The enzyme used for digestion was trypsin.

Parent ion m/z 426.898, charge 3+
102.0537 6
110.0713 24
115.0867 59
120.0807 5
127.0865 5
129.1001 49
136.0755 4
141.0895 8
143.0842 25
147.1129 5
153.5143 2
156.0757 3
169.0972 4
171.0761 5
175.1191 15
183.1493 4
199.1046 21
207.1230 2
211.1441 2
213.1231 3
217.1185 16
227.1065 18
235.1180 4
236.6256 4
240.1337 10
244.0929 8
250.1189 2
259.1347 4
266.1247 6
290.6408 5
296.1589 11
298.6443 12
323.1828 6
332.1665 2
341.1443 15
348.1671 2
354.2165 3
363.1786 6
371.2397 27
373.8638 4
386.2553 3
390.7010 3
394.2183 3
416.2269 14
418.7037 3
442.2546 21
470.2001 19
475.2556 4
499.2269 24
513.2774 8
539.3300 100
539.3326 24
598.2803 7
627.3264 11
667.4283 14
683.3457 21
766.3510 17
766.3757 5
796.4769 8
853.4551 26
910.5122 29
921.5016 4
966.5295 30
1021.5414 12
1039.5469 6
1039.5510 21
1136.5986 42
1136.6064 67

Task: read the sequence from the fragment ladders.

Precursor: m/z 426.898; charge: 3+; neutral mass: 1277.672 Da.

y series, read from the C-terminus, starting from water plus a proton (19.018):
y1 175.1191: +156.1013 = R
y3 371.2397: +196.1206 = a gap that could be P + V
y5 539.3300: +168.0903 = a gap that could be A + P
y6 667.4283: +128.0983 = K
y7 796.4769: +129.0486 = E
y8 910.5122: +114.0353 = N
y9 1039.5510: +129.0388 = E
y10 1136.6064: +97.0554 = P
What remains between the final y ion and the whole peptide (MH+)? 142.07 = tentatively A + A

Take a proton (1.007) as the start and read the b series from the N-terminus:
b2 143.0842: +142.0769 = tentatively A + A
b3 240.1337: +97.0495 = P

What the steps support is {142.0769}PENEK{168.0903}{196.1206}R; they leave the rest open.

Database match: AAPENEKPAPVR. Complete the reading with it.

The gap of 142.0769 is AA, calculated 142.074.
The gap of 168.0903 is PA, calculated 168.090.
The gap of 196.1206 is PV, calculated 196.121.
Its calculated mass is 1277.673 Da, and the precursor gives 1277.672.

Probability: 0.99
Annotated peaks: 175.1191 (y1); 371.2397 (y3); 539.3300 (y5); 667.4283 (y6); 796.4769 (y7); 910.5122 (y8); 1039.5510 (y9); 1136.6064 (y10); 143.0842 (b2); 240.1337 (b3); 354.2165 (y3-NH3); 1021.5414 (y9-H2O); 115.0867 (a2); 169.0972 (int AP); 244.0929 (int EN); 341.1443 (int PEN); 598.2803 (int PENEK); 102.0537 (E immonium)